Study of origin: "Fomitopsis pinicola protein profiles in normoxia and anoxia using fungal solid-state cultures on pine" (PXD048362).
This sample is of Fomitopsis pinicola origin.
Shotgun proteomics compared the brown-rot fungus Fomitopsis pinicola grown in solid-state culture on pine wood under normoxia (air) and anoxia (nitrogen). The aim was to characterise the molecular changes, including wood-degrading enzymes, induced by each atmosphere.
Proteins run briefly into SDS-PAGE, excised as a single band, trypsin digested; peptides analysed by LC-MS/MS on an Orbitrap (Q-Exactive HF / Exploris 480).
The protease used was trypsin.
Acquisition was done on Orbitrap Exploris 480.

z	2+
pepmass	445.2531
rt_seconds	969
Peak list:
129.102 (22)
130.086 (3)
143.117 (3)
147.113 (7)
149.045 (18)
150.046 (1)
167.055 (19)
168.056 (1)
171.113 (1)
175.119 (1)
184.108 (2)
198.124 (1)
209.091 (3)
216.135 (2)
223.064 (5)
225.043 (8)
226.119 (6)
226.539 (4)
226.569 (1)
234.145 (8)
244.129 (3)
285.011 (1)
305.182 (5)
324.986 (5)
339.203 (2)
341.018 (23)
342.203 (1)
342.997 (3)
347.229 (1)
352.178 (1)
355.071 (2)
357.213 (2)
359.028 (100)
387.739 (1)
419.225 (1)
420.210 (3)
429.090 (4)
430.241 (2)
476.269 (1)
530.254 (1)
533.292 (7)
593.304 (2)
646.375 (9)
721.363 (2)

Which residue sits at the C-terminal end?
K (lysine).

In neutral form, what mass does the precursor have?
Using (m/z − 1.00728) × 2, the mass is 888.492 Da.

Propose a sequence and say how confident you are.
DKLLDASK - very strong

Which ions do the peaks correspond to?
129.102: y1-H2O; 130.086: y1-NH3; 147.113: y1; 216.135: a2; 226.119: b2-H2O; 234.145: y2; 244.129: b2; 305.182: y3; 339.203: b3-H2O; 357.213: b3; 387.739: y7++; 420.210: y4; 533.292: y5; 646.375: y6

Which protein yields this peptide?
ATP-dependent RNA helicase SUB2 (FOMPIDRAFT_160980, S8E4A4, Fomitopsis schrenkii), residues 196 to 203.

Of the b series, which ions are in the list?
b2 and b3.

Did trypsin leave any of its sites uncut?
The enzyme failed to cut after K2, giving a count of 1.